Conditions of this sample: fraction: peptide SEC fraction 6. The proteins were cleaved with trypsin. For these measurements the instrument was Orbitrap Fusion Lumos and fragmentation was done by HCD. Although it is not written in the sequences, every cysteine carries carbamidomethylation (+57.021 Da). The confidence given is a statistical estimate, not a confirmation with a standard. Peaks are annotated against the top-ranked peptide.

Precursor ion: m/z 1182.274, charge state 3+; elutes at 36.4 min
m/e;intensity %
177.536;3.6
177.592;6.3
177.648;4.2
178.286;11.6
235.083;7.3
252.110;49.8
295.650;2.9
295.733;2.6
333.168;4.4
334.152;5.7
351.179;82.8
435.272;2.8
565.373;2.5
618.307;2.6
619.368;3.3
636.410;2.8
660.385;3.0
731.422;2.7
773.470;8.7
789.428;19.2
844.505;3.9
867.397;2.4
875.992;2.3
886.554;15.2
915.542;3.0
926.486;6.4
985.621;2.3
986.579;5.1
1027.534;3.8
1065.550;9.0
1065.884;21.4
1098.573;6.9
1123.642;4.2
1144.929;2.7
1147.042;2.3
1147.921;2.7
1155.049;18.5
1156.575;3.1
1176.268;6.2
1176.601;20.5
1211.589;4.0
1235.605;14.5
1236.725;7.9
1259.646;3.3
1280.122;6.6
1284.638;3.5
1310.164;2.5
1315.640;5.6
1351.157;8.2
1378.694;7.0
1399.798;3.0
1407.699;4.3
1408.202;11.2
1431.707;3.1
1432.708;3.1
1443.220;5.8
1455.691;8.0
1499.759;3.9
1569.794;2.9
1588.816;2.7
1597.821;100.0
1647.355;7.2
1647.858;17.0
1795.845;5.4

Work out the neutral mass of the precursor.
With 1.00728 as the proton mass, (m/z − 1.00728) × 3 = 3543.800 Da.

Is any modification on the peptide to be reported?
Modifications to report: none.

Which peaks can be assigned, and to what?
435.272 is y(3), 789.428 is y(6), 926.486 is y(7), 1027.534 is y(8), 1156.575 is y(9), 1284.638 is y(10), 1431.707 is y(11), 1795.845 is y(15), 1155.049 is y(20)^2, 1211.589 is y(21)^2, 1280.122 is y(22)^2, 1315.640 is y(23)^2, 1351.157 is y(24)^2, 1407.699 is y(25)^2, 1443.220 is y(26)^2, 1499.759 is y(27)^2, 1597.821 is y(29)^2, 1065.550 is y(29)^3, 1647.355 is y(30)^2, 1098.573 is y(30)^3, 252.110 is b(2), 351.179 is b(3), 660.385 is b(6), 731.422 is b(7), 844.505 is b(8), 915.542 is b(9), 986.579 is b(10), 1123.642 is b(11), 1236.725 is b(12), 1259.646 is b(24)^2, 1310.164 is b(25)^2, 1378.694 is b(26)^2, 1588.816 is y(29)-H2O^2, 235.083 is b(2)-NH3, 333.168 is b(3)-H2O, 334.152 is b(3)-NH3, 1176.268 is p-H2O^3, 1176.601 is p-NH3^3, 565.373 is internal PVLAIA, 1065.884 is y(29)^3 isotope, 1408.202 is y(25)^2 isotope, 1432.708 is y(11) isotope, 1647.858 is y(30)^2 isotope

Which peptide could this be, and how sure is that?
1. NHVPVLAIAAHIPSSEIGSGYFQETHPQELFR	high